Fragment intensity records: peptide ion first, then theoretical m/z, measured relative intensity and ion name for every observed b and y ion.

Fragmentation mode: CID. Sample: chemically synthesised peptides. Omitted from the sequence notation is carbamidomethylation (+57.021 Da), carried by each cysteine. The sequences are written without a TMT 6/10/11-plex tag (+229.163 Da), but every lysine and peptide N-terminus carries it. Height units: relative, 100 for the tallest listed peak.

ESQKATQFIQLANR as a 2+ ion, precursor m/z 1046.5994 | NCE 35
    359.213 / 7 b1
    360.199 / 4 y3
    446.245 / 4 b2
    473.283 / 9 y4
    574.303 / 8 b3
    601.342 / 12 y5
    616.356 / 22 b7^2
    689.890 / 36 b8^2
    714.426 / 14 y6
    746.432 / 29 b9^2
    759.951 / 15 y11^2
    810.461 / 79 b10^2
    823.981 / 9 y12^2
    861.494 / 24 y7
    867.497 / 100 y13^2
    902.522 / 21 b12^2
    931.561 / 36 b4
    959.544 / 35 b13^2
    989.553 / 17 y8
    1002.598 / 32 b5
    1090.600 / 29 y9
    1103.646 / 11 b6
    1161.637 / 40 y10
    1231.705 / 24 b7
    1378.773 / 19 b8
    1491.857 / 22 b9
    1518.895 / 11 y11
    1619.916 / 15 b10
    1646.954 / 4 y12
    1733.000 / 8 b11
    1733.986 / 19 y13
    1804.037 / 6 b12
    1918.080 / 21 b13

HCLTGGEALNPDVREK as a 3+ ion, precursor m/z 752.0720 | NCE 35
    331.213 / 2 y3^2
    367.229 / 6 b1
    371.199 / 2 b4^2
    376.276 / 14 y1
    380.748 / 100 y4^2
    428.221 / 2 b6^2
    486.787 / 11 y6^2
    492.742 / 11 b7^2
    505.318 / 7 y2
    527.260 / 6 b2
    528.261 / 22 b8^2
    543.809 / 5 y7^2
    584.803 / 1 b9^2
    600.351 / 9 y8^2
    635.869 / 15 y9^2
    640.344 / 7 b3
    641.824 / 8 b10^2
    661.419 / 2 y3
    690.351 / 4 b11^2
    700.391 / 9 y10^2
    728.901 / 8 y11^2
    741.392 / 9 b4
    757.412 / 1 y12^2
    760.488 / 12 y4
    798.413 / 5 b5
    807.936 / 12 y13^2
    855.434 / 4 b6
    864.478 / 5 y14^2
    875.515 / 5 y5
    939.970 / 9 b15^2
    944.493 / 25 y15^2
    972.568 / 9 y6
    984.477 / 9 b7
    1055.514 / 4 b8
    1086.610 / 4 y7
    1168.598 / 5 b9
    1199.695 / 2 y8
    1282.641 / 7 b10
    1494.721 / 19 b12

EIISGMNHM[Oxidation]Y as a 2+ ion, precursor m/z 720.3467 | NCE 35
    329.117 / 6 y2
    359.213 / 4 b1
    466.175 / 12 y3
    472.297 / 5 b2
    541.244 / 2 y9^2
    556.292 / 58 b8^2
    580.218 / 10 y4
    585.381 / 10 b3
    629.810 / 100 b9^2
    672.413 / 5 b4
    711.259 / 31 y5
    729.434 / 3 b5
    768.280 / 3 y6
    855.312 / 5 y7
    860.475 / 8 b6
    968.396 / 2 y8
    974.518 / 29 b7
    1081.480 / 3 y9
    1111.577 / 13 b8

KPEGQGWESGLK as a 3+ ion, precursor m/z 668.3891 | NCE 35
    294.218 / 10 b1^2
    376.276 / 27 y1
    407.265 / 43 b3^2
    435.776 / 6 b4^2
    489.360 / 14 y2
    499.805 / 33 b5^2
    528.316 / 27 b6^2
    546.381 / 35 y3
    587.428 / 33 b1
    595.822 / 2 y9^2
    621.356 / 55 b7^2
    633.413 / 65 y4
    685.877 / 100 b8^2
    708.870 / 24 y11^2
    729.393 / 33 b9^2
    757.904 / 14 b10^2
    762.456 / 33 y5
    813.523 / 10 b3
    814.446 / 16 b11^2
    870.545 / 2 b4
    948.535 / 10 y6
    998.604 / 6 b5
    1005.557 / 14 y7
    1055.625 / 4 b6
    1190.637 / 10 y9
    1416.732 / 10 y11

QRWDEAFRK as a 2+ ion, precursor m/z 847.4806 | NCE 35
    358.229 / 2 b1
    375.745 / 1 y4^2
    376.276 / 21 y1
    472.743 / 5 b5^2
    514.330 / 4 b2
    532.377 / 2 y2
    581.796 / 2 b7^2
    659.846 / 9 b8^2
    668.870 / 34 y8^2
    679.445 / 3 y3
    700.409 / 2 b3
    750.482 / 22 y4
    815.436 / 100 b4
    879.525 / 55 y5
    944.479 / 11 b5
    994.552 / 4 y6
    1015.516 / 1 b6
    1162.584 / 3 b7
    1180.631 / 8 y7
    1318.685 / 12 b8
    1336.732 / 4 y8

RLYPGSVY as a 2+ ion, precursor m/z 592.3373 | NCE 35
    182.081 / 4 y1
    281.150 / 5 y2
    368.182 / 2 y3
    380.239 / 6 b4^2
    386.271 / 10 b1
    408.750 / 4 b5^2
    452.266 / 54 b6^2
    499.355 / 5 b2
    501.800 / 100 b7^2
    522.256 / 22 y5
    662.419 / 29 b3
    685.319 / 6 y6
    816.493 / 6 b5
    903.525 / 24 b6
    1002.593 / 11 b7